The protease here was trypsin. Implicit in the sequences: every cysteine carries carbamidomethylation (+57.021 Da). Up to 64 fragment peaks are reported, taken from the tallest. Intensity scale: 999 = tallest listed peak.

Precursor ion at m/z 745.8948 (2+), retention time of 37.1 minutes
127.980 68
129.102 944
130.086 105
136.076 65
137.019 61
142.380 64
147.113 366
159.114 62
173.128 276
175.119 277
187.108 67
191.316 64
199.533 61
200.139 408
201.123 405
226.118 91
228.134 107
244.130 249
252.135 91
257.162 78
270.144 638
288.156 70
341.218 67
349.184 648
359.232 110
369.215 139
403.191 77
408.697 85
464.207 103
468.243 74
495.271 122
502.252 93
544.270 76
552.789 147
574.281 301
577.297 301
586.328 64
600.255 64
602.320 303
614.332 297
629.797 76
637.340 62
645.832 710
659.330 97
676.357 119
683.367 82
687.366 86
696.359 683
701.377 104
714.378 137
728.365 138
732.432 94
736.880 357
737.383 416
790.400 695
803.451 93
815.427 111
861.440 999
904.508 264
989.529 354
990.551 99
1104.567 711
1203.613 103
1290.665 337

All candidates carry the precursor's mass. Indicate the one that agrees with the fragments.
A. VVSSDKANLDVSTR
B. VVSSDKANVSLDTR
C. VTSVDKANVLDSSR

C - VTSVDKANVLDSSR. Matched b and y fragment ions: 4 for A, 3 for B and 21 for C.

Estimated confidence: 99%
Ion assignments: internal SV-CO (159.114), a2 (173.128), y1 (175.119), internal SV (187.108), internal KA (200.139), b2 (201.123), internal DK (244.130), b3-H2O (270.144), b3 (288.156), y3 (349.184), b4-H2O (369.215), y4 (464.207), y9^2+ (495.271), b5 (502.252), y10-NH3^2+ (544.270), y10^2+ (552.789), y5 (577.297), y11^2+ (602.320), y12^2+ (645.832), y6-NH3 (659.330), y6 (676.357), b7-H2O (683.367), y13-H2O^2+ (687.366), y13^2+ (696.359), b7 (701.377), p-H2O^2+ (736.880), p-NH3^2+ (737.383), y7 (790.400), b8 (815.427), y8 (861.440), y9 (989.529), y10 (1104.567), y11 (1203.613), y12 (1290.665)